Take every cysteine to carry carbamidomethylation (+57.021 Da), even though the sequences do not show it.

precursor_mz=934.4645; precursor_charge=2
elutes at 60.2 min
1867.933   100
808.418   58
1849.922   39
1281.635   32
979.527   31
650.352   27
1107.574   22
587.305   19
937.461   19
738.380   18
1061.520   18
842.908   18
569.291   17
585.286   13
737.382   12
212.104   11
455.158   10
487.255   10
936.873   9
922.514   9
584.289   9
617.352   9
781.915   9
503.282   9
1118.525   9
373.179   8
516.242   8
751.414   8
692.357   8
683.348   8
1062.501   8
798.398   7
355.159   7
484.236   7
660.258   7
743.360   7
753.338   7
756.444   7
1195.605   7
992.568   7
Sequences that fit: {"IATEATSSEGIASFQLDK": "90%"}
Formula: C80H130N20O31; Error: -3.6 ppm; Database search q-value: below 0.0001; Source protein: Alpha-2-macroglobulin domain protein (SAMN05444388_101405, A0A1M5GGP9); Species: Flavobacterium johnsoniae; Neutral mass: 1866.914 Da
Peaks accounted for:
1867.933   100 <p>
808.418   58 <y7>
1849.922   39 <none>
1281.635   32 <y12>
979.527   31 <none>
650.352   27 <y5>
1107.574   22 <y10>
587.305   19 <b6>
937.461   19 <none>
738.380   18 <none>
1061.520   18 <none>
842.908   18 <none>
569.291   17 <b6-H2O>
585.286   13 <none>
737.382   12 <y6>
212.104   11 <none>
455.158   10 <none>
487.255   10 <none>
936.873   9 <none>
922.514   9 <none>
584.289   9 <none>
617.352   9 <none>
781.915   9 <none>
503.282   9 <y4>
1118.525   9 <none>
373.179   8 <none>
516.242   8 <none>
751.414   8 <none>
692.357   8 <none>
683.348   8 <none>
1062.501   8 <none>
798.398   7 <none>
355.159   7 <none>
484.236   7 <none>
660.258   7 <none>
743.360   7 <b8-H2O>
753.338   7 <none>
756.444   7 <none>
1195.605   7 <none>
992.568   7 <none>

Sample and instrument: This one is from Flavobacterium johnsoniae. The sample: medium: CYE medium. The enzyme used for digestion was trypsin. Spectrometer: timsTOF Pro.